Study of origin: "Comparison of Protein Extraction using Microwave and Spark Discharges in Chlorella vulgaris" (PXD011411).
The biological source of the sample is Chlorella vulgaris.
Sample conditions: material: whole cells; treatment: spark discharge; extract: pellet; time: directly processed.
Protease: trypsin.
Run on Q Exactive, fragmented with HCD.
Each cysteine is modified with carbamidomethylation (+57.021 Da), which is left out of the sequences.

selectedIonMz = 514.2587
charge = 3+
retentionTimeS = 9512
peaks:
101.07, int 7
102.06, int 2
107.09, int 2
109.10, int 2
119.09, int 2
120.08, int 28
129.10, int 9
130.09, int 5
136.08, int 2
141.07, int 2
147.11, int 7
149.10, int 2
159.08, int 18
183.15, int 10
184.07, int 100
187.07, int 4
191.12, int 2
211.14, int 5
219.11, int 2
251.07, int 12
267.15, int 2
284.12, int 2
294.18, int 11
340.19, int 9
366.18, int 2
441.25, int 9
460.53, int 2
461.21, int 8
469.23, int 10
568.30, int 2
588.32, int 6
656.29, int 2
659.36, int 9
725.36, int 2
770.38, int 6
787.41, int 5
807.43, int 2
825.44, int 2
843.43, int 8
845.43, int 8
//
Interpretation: DAPLEEVQAFFFK, probability 0.99
Chemical formula: C74H105N15O21 | Calculated mass: 1539.7609 Da | Backbone bonds with an ion: 8 of 12 | Neutral mass: 1539.754 Da | Stretches of unproven order: D1-A2, L4-V7
Peaks accounted for: 120.08: F immonium, 159.08: a2, 294.18: y2, 469.23: internal-PLEE, 441.25: y3, 659.36: y5, 129.10: y1-H2O, 340.19: internal-PLE, 101.07: Q immonium, 147.11: y1, 770.38: y6-NH3, 588.32: y4, 787.41: y6, 130.09: y1-NH3, 187.07: b2, 284.12: b3, 568.30: internal-PLEEV, 102.06: E immonium, 366.18: internal-AFF